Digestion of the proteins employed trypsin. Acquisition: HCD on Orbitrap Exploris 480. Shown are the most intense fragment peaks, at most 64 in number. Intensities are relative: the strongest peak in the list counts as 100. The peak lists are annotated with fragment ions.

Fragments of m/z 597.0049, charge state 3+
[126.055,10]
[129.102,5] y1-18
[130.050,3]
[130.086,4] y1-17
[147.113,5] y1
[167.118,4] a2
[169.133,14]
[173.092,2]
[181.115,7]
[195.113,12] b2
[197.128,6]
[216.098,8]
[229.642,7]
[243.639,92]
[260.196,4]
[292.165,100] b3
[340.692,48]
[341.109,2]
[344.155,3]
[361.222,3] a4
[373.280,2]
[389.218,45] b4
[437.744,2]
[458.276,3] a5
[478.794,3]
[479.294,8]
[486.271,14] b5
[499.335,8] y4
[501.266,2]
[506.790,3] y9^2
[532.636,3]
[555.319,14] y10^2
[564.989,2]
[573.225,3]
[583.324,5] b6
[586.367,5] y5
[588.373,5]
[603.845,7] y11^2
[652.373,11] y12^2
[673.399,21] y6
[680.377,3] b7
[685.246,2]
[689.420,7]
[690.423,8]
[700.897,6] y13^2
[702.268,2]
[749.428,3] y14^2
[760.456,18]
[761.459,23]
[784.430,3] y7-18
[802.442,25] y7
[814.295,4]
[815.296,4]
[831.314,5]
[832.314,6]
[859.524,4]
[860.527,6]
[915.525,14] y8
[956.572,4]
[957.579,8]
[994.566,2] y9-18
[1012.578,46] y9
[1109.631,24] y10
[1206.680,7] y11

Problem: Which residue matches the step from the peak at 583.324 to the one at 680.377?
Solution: Gap 97.053: proline (P), residue mass 97.053.

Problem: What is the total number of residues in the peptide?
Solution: The peptide has 17 residues.

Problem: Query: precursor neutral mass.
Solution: M = (m/z − 1.00728) × 3 = 1787.993 Da.

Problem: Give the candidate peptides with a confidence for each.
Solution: PPPPPPPPPLESSPRVK
Confidence in the match: almost certain, 99%

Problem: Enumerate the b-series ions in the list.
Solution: b2, b3, b4, b5, b6 and b7.

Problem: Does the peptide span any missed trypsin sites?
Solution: 1 left uncut: after R15.

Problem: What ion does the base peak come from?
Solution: Ion: b3. m/z: 292.165. Corresponds to the first 3 residues (PPP), charge 1+.

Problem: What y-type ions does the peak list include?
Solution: y1, y4, y5, y6, y7, y8, y9, y10, y11, y12, y13 and y14.